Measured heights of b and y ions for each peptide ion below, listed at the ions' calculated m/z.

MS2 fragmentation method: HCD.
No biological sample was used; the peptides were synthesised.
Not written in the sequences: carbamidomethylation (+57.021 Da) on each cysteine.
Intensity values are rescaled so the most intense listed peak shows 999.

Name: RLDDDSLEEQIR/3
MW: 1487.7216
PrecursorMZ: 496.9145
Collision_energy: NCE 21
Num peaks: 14
175.119 170 y1+
288.203 114 y2+
351.656 40 b6++
394.219 101 y6++
416.262 161 y3+
472.720 69 b8++
500.246 36 b4+
545.304 598 y4+
615.273 189 b5+
674.347 999 y5+
702.305 926 b6+
787.431 102 y6+
815.389 447 b7+
944.432 97 b8+

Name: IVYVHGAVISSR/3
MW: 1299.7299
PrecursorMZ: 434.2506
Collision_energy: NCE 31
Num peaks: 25
175.119 31 y1+
213.160 84 b2+
231.637 4 y4++
262.151 15 y2+
306.679 2 b5++
335.190 2 b6++
349.183 85 y3+
370.708 4 b7++
376.223 6 b3+
413.730 999 y8++
462.267 98 y4+
463.264 145 y9++
475.292 2 b4+
544.796 216 y10++
561.336 71 y5+
594.330 155 y11++
612.350 2 b5+
632.373 75 y6+
669.372 3 b6+
689.394 404 y7+
740.409 16 b7+
826.453 162 y8+
839.477 9 b8+
925.521 28 y9+
1088.585 2 y10+

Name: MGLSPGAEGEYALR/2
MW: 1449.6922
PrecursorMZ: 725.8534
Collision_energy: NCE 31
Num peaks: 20
175.119 40 y1+
189.069 153 b2+
288.203 16 y2+
302.153 147 b3+
359.240 22 y3+
389.185 111 b4+
486.238 5 b5+
522.303 61 y4+
531.764 634 y10++
575.280 161 y11++
614.297 7 b7+
651.346 25 y5+
708.367 205 y6+
837.410 156 y7+
908.447 98 y8+
965.469 254 y9+
1062.521 999 y10+
1149.553 170 y11+
1262.638 6 y12+
1319.659 21 y13+

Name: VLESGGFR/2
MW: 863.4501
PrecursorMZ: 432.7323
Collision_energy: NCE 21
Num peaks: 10
175.119 19 y1+
213.160 519 b2+
326.656 14 y6++
342.202 95 b3+
383.198 85 y7++
429.234 15 b4+
436.230 90 y4+
523.262 325 y5+
652.305 999 y6+
765.389 149 y7+

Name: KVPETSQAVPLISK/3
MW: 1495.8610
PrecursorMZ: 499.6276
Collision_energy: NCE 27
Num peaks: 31
147.113 18 y1+
227.637 2 b4++
228.171 65 b2+
234.145 68 y2+
278.160 11 b5++
279.186 195 y5++
321.676 8 b6++
325.223 13 b3+
328.721 23 y6++
347.229 84 y3+
385.706 46 b7++
421.224 159 b8++
428.269 12 y8++
454.266 43 b4+
460.313 34 y4+
470.759 24 b9++
471.785 6 y9++
519.285 5 b10++
555.314 57 b5+
557.366 999 y5+
635.356 60 y12++
642.346 52 b6+
656.434 141 y6+
727.471 216 y7+
770.404 121 b7+
841.441 309 b8+
855.530 36 y8+
940.510 32 b9+
942.562 7 y9+
1043.609 6 y10+
1150.647 2 b11+

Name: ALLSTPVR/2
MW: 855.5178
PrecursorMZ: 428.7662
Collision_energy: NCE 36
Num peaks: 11
175.119 285 y1+
185.128 419 b2+
236.648 9 y4++
274.187 27 y2+
280.164 4 y5++
298.213 15 b3+
371.240 292 y3+
472.288 204 y4+
559.320 999 y5+
672.404 949 y6+
785.488 25 y7+

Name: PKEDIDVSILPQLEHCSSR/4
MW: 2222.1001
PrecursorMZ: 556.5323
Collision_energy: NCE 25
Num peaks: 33
175.119 3 y1+
226.155 6 b2+
292.158 3 b5++
323.640 3 y5++
349.671 44 b6++
371.842 69 y9+++
399.206 38 b7++
409.536 49 y10+++
442.722 41 b8++
444.703 5 y7++
447.231 7 y11+++
470.225 15 b4+
499.264 29 b9++
508.733 16 y8++
509.214 12 y4+
555.806 21 b10++
557.259 999 y9++
583.309 14 b5+
613.801 253 y10++
646.273 12 y5+
670.343 105 y11++
698.336 76 b6+
713.859 201 y12++
763.393 24 y13++
775.315 12 y6+
797.404 48 b7+
820.907 7 y14++
884.436 63 b8+
888.399 22 y7+
997.520 64 b9+
1016.458 5 y8+
1110.604 9 b10+
1113.511 16 y9+

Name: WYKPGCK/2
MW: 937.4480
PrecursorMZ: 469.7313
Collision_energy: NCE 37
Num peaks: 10
147.113 56 y1+
231.112 16 y4++
295.160 6 y5++
307.143 163 y2+
350.150 12 b2+
364.165 150 y3+
461.218 999 y4+
589.313 169 y5+
752.376 93 y6+
792.350 3 b6+

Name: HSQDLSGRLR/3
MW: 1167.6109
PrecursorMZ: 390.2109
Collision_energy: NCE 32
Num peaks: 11
175.119 902 y1+
225.098 145 b2+
288.203 75 y2+
294.682 45 y5++
351.224 501 y6++
408.738 103 y7++
468.184 151 b4+
472.767 198 y8++
516.283 999 y9++
588.358 74 y5+
816.469 63 y7+